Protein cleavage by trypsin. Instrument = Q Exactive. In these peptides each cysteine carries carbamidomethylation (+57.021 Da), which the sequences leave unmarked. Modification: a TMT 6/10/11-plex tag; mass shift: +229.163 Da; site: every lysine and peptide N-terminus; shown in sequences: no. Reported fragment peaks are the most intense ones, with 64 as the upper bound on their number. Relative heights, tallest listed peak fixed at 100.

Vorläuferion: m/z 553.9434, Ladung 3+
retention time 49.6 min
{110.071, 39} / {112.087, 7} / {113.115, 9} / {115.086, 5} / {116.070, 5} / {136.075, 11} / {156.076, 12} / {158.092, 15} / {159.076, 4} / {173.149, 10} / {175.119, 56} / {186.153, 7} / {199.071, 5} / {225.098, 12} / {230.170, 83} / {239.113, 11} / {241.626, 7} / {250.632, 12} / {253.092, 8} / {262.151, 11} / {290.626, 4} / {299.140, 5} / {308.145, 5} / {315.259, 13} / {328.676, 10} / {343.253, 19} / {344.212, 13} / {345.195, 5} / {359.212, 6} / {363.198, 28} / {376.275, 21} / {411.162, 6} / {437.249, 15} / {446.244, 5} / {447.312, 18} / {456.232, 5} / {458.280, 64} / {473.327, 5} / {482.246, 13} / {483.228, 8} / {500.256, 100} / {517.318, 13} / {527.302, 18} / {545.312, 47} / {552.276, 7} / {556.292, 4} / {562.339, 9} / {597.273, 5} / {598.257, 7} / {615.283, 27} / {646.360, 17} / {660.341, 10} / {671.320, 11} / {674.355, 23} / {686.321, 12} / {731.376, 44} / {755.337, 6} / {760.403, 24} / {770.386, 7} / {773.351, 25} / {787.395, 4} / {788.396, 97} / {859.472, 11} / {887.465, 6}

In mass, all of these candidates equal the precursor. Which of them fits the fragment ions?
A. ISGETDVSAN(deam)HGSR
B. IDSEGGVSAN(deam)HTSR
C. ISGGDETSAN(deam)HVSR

IDSEGGVSAN(deam)HTSR, choice B. Matching b and y ions: 5 for A, 16 for B and 4 for C.

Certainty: 99%
Peak labels:
- 110.07: imm(H)
- 112.09: imm(R-17)
- 158.09: y1-17
- 159.08: int(SA)
- 175.12: y1
- 225.10: int(N(deam)H-28)
- 230.17: whole tag
- 239.11: int(HT)
- 241.63: y4-18^2+
- 250.63: y4^2+
- 253.09: int(N(deam)H)
- 262.15: y2
- 299.14: y5-18^2+
- 308.15: y5^2+
- 315.26: a1
- 343.25: b1
- 363.20: y3
- 411.16: int(SAN(deam)H)
- 458.28: b2
- 482.25: y4-18
- 483.23: y4-17
- 500.26: y4
- 517.32: a3
- 527.30: b3-18
- 545.31: b3
- 597.27: y5-18
- 598.26: y5-17
- 615.28: y5
- 646.36: a4
- 674.36: b4
- 686.32: y6
- 731.38: b5
- 755.34: y7-18
- 760.40: a6
- 770.39: b6-18
- 773.35: y7
- 788.40: b6
- 859.47: a7
- 887.47: b7